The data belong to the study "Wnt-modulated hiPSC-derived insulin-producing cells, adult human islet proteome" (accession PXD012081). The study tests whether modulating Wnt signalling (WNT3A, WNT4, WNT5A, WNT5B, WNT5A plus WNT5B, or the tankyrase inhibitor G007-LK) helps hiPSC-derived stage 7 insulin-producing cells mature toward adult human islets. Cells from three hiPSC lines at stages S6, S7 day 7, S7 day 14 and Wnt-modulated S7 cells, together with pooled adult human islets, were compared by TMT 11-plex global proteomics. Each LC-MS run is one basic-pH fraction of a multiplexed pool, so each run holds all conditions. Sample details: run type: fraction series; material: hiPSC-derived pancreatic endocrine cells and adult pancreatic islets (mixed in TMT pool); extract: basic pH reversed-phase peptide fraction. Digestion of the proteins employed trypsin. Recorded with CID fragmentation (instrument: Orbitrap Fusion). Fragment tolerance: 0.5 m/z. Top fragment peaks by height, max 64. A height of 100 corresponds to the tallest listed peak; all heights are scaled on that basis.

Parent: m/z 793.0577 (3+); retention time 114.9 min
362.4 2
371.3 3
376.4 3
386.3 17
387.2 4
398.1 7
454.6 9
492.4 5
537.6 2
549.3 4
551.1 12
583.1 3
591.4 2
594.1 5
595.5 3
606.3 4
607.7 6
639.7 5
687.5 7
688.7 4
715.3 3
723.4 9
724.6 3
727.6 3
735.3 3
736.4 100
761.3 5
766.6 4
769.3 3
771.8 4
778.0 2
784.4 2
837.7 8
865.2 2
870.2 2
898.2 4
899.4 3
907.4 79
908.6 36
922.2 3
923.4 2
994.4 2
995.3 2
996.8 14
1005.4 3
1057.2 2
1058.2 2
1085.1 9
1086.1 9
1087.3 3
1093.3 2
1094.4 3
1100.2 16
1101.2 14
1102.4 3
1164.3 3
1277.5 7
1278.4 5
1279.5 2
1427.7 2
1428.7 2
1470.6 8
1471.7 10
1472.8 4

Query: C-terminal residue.
Arginine (R).

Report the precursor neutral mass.
M = (m/z − 1.00728) × 3 = 2376.151 Da.

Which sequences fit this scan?
[TMT6plex]-TTYQALPC[Carbamidomethyl]LPSM[Oxidation]YGYPNR
Estimated confidence: confident, 99%
Lower-ranked matches: -

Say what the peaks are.
- 907.4: b(6)
- 908.6: b(6) M+1
- 386.3: y(3)
- 1100.2: y(9)
- 996.8: b(15)^2+
- 1101.2: y(9) M+1
- 551.1: y(9)^2+
- 723.4: b(4)
- 454.6: b(6)^2+
- 1470.6: y(12)
- 1277.5: b(9)
- 1278.4: b(9) M+1
- 549.3: y(4)
- 606.3: y(5)
- 387.2: y(3) M+1
- 769.3: y(6)

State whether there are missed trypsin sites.
None.

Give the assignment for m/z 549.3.
The ion y(4) gives the peak at m/z 549.3; it corresponds to the last 4 residues (YPNR), charge 1+.

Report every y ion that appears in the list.
y3, y4, y5, y6, y9 and y12.

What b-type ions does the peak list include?
b4, b6, b9 and b15.